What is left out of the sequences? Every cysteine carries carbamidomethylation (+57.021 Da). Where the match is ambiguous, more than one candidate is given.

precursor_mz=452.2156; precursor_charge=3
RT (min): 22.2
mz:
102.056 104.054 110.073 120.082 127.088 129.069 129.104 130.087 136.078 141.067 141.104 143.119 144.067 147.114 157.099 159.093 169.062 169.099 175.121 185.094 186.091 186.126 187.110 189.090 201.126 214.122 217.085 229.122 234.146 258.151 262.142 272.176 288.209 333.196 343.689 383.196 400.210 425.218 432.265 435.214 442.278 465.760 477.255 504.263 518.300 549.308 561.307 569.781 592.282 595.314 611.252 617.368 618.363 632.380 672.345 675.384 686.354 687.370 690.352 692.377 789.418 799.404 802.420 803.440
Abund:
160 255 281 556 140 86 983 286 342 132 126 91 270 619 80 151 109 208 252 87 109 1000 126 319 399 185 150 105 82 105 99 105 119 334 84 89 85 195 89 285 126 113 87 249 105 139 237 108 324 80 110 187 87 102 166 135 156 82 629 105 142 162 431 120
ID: DTMGTYHGMTLK
Posterior probability: 75%
Runners-up: anything else, probability 25%
Annotated peaks:
129.104	y1-H2O
147.114	y1
136.078	Imm-Y
189.090	a2
130.087	y1-NH3
110.073	Imm-H
104.054	Imm-M
504.263	y9 2+
425.218	y7 2+
686.354	y6
217.085	b2
549.308	y5
569.781	y10 2+
343.689	y6 2+

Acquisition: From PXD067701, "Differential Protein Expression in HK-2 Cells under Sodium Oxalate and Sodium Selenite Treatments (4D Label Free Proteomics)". Origin (species): Homo sapiens. Experimental condition: strain: HK-2; material: cells; treatment: sodium oxalate. The enzyme used for digestion was trypsin. Instrument and fragmentation method: Q Exactive, HCD.